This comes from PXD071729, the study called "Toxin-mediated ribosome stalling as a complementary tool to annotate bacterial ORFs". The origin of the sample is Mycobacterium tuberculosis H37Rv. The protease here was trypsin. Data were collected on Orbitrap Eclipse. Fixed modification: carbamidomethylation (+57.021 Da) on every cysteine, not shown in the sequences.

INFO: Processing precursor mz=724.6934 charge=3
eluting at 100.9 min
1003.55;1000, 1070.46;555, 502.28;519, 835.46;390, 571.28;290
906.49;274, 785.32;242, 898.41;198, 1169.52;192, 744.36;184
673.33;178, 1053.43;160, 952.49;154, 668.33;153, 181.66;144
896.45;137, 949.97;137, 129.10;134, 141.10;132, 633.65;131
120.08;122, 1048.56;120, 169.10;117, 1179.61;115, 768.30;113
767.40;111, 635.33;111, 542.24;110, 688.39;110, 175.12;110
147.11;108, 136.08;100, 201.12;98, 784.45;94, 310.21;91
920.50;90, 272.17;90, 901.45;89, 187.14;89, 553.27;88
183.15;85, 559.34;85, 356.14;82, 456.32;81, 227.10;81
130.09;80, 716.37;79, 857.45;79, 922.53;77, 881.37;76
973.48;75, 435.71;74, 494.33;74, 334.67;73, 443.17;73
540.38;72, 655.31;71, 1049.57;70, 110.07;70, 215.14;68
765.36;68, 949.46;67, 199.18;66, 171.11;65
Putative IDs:
- W(+3.99)DHVQDIGDVPAFELDAIK (85%)
Chemical formula: C98H146N24O32 | Calculated mass: 2171.0535 Da | Mass error: +2.2 ppm | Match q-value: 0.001 | From protein: Inorganic pyrophosphatase (ppa, P9WI55) | Organism: Mycobacterium tuberculosis | Measured neutral mass: 2171.058 Da
Ions assigned:
110.07,H immonium
120.08,F immonium
129.10,y1-H2O
130.09,y1-NH3
141.10,int. PA-CO
147.11,y1
169.10,int. PA
171.11,int. IG
443.17,b3
502.28,y9(2+)
542.24,b4
559.34,y5
688.39,y6
768.30,b6-NH3
785.32,b6
835.46,y7
881.37,b7-NH3
898.41,b7
906.49,y8
1003.55,y9
1053.43,b9-NH3
1070.46,b9
1169.52,b10